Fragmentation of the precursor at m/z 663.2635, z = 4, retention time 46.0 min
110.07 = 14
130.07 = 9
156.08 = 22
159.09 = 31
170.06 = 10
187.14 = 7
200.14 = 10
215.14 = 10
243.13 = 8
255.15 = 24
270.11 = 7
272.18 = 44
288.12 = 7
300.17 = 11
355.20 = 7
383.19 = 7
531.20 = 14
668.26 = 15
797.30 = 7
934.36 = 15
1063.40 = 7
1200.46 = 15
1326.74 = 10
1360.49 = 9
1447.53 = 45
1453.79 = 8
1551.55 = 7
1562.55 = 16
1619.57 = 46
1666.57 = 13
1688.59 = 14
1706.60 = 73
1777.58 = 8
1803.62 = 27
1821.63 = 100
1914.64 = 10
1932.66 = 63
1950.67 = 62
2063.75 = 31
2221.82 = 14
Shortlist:
1. WLEGTLEDSGDSC(+57.02)HEHEHSC(+57.02)QH [almost certain, 99%]
Chemical formula: C107H152N34O42S2; Theoretical neutral mass: 2649.0245 Da; Backbone bonds with an ion: 17 of 21; Order not shown by the fragments: W1-L2, G4-T5, S19-Q21
Annotation: 156.08 (y1+), 531.20 (y4+), 668.26 (y5+), 797.30 (y6+), 934.36 (y7+), 1063.40 (y8+), 1200.46 (y9+), 1360.49 (y10+), 1447.53 (y11+), 1562.55 (y12+), 1619.57 (y13+), 1706.60 (y14+), 1821.63 (y15+), 1950.67 (y16+), 2063.75 (y17+), 2221.82 (y19+), 300.17 (b2+), 1688.59 (y14-H2O+), 1803.62 (y15-H2O+), 1932.66 (y16-H2O+), 272.18 (a2+), 187.14 (int TL-CO), 215.14 (int TL), 243.13 (int LE), 270.11 (int EGT-H2O), 288.12 (int EGT), 110.07 (imm(H)), 159.09 (imm(W))

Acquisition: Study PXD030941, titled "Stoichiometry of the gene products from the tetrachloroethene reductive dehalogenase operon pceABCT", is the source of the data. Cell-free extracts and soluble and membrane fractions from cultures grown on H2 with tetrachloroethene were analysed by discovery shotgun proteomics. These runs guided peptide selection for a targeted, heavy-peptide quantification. Protein cleavage by trypsin. Mass spectrometer: Orbitrap Exploris 480.